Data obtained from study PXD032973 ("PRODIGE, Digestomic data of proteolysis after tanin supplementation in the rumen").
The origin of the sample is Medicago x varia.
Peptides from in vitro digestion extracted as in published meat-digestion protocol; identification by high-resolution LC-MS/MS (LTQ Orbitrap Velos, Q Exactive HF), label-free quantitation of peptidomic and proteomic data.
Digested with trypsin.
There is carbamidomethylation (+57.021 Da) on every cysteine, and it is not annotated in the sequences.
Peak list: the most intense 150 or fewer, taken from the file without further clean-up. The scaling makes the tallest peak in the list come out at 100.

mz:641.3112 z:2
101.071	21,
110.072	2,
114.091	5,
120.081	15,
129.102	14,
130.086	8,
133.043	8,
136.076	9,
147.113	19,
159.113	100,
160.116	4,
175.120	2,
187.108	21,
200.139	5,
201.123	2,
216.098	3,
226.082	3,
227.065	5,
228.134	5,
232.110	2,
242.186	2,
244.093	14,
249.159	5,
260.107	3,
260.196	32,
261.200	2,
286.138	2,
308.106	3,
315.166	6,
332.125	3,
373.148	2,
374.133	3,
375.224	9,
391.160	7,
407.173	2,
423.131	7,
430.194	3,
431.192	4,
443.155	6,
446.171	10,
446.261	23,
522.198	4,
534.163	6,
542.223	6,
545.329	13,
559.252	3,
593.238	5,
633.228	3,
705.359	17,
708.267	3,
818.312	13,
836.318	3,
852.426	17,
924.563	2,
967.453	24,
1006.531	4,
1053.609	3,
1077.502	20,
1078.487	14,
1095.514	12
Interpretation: SVQDFCVADIK (firm)
Elemental formula: C55H88N14O19S; Calculated monoisotopic mass: 1280.6071 Da; Share of listed intensity explained: 82%; Precursor neutral mass: 1280.608 Da; Cleavage: one end was not made by the enzyme
Marked peaks: 101.071 -> imm Q; 120.081 -> imm F; 129.102 -> y1-H2O; 130.086 -> y1-NH3; 133.043 -> imm C(cam); 147.113 -> y1; 159.113 -> a2; 160.116 -> a2 isotope; 187.108 -> b2; 200.139 -> VQ-CO internal; 216.098 -> QD-CO internal; 228.134 -> VQ internal; 232.110 -> CV-CO internal; 242.186 -> y2-H2O; 244.093 -> QD internal; 260.107 -> CV internal; 260.196 -> y2; 261.200 -> y2 isotope; 286.138 -> VAD internal; 308.106 -> FC internal; 315.166 -> b3; 375.224 -> y3; 391.160 -> QDF internal; 407.173 -> FCV internal; 423.131 -> DFC internal; 430.194 -> b4; 446.171 -> CVAD internal; 446.261 -> y4; 522.198 -> DFCV internal; 545.329 -> y5; 559.252 -> b5-H2O; 705.359 -> y6; 852.426 -> y7; 967.453 -> y8; 1077.502 -> y9-H2O; 1078.487 -> y9-NH3; 1095.514 -> y9